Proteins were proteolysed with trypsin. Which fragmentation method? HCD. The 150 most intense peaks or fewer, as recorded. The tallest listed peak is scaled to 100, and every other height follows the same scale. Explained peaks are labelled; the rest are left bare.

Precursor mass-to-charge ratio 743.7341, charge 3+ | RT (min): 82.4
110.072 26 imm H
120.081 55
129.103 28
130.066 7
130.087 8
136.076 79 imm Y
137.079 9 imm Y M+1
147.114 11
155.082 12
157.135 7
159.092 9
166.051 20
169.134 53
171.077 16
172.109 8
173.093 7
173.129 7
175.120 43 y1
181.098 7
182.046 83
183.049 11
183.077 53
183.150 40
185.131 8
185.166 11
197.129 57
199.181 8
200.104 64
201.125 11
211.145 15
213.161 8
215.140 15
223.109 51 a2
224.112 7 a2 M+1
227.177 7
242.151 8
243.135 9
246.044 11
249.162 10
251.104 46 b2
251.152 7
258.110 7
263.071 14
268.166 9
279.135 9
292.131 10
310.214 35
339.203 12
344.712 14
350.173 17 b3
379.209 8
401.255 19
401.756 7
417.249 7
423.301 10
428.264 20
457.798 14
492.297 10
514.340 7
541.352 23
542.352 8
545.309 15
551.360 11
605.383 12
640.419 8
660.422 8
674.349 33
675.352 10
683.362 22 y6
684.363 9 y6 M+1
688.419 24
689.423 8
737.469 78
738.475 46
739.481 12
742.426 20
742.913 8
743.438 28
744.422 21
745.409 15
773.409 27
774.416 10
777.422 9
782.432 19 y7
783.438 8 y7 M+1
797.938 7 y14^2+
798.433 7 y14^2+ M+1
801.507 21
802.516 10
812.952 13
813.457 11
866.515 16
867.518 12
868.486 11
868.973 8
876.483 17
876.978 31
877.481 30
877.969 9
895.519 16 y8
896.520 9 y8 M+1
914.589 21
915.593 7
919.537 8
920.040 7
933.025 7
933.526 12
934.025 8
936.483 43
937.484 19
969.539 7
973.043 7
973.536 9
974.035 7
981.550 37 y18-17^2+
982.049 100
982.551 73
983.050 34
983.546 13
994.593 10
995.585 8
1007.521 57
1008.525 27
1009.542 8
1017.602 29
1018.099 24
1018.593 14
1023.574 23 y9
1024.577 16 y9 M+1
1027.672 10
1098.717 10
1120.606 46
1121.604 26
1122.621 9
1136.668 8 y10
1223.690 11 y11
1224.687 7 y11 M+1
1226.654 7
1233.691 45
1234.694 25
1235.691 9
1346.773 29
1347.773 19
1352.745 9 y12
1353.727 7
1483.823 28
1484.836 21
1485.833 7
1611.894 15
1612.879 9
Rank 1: SYVLTALEESIQLVNSAVHR
Probability correct: 99%
Modifications: none
Chemical formula: C98H161N27O32
Precursor mass error: +0.2 ppm
Cleavages seen: 11 of 19
Observed mass: 2228.180 Da